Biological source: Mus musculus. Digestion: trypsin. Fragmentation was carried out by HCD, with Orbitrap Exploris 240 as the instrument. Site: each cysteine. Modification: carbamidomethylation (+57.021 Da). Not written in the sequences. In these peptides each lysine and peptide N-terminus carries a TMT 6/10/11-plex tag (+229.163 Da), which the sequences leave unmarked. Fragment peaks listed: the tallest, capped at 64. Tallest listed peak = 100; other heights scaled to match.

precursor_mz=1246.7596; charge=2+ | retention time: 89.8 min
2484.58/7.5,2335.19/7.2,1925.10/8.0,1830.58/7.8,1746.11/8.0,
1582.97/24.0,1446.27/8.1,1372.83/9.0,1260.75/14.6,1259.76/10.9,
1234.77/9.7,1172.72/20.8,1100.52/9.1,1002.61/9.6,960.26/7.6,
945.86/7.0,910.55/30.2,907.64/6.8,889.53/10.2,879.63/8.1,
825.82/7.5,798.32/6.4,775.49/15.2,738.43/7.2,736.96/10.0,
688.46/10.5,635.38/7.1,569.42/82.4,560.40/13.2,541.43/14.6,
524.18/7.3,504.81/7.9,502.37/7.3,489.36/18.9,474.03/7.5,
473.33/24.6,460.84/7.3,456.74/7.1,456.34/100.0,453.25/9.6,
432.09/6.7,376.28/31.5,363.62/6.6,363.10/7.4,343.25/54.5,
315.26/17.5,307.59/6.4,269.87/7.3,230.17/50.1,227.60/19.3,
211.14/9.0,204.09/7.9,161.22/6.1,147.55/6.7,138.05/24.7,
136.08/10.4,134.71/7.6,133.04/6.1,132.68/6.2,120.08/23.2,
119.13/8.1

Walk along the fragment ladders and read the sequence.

The 2+ precursor at m/z 1246.7596 corresponds to a neutral mass of 2491.505 Da.

From the C-terminus, the y series, with water plus one proton (19.018) as its origin:
y1 376.28: +357.26 = K(+229.16)
y2 489.36: +113.08 = L/I
y3 560.40: +71.04 = A
y4 688.46: +128.06 = Q
y5 775.49: +87.03 = S
y6 889.53: +114.04 = N
y7 1002.61: +113.08 = L/I
y9 1172.72: +170.11 = tentatively A + V, or G + L/I, order unknown
y10 1259.76: +87.04 = S
y11 1372.83: +113.07 = L/I
y13 1582.97: +210.14 = tentatively L/I + P, order unknown
Remainder from the last y ion to MH+: 909.54 = an unassigned stretch

In the b series, reading runs from the N-terminus and begins at a proton (1.007):
b1 343.25: +342.24 = L/I with the terminal +229.16
b2 456.34: +113.09 = L/I
b3 569.42: +113.08 = L/I
b? 910.55: +341.13 = an unassigned stretch

What the steps support is LLL<341.13><210.14>LS<170.11>LNSQALK; they leave the rest open. L stands for leucine or isoleucine, which have the same mass.

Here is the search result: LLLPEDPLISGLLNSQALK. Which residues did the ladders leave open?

Gap 341.13 -> PED (341.122)
Gap 210.14 -> PL (210.137)
Gap 170.11 -> GL (170.106)
Whole peptide: calculated 2491.503 Da, measured 2491.505.

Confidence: high, 99%
Marked peaks: y1 = 376.28 | y2 = 489.36 | y3 = 560.40 | y4 = 688.46 | y5 = 775.49 | y6 = 889.53 | y7 = 1002.61 | y9 = 1172.72 | y10 = 1259.76 | y11 = 1372.83 | y13 = 1582.97 | b1 = 343.25 | b2 = 456.34 | b3 = 569.42 | b6 = 910.55 | a1 = 315.26 | a3 = 541.43 | internal LP = 211.14 | intact tag = 230.17 | y10 isotope = 1260.75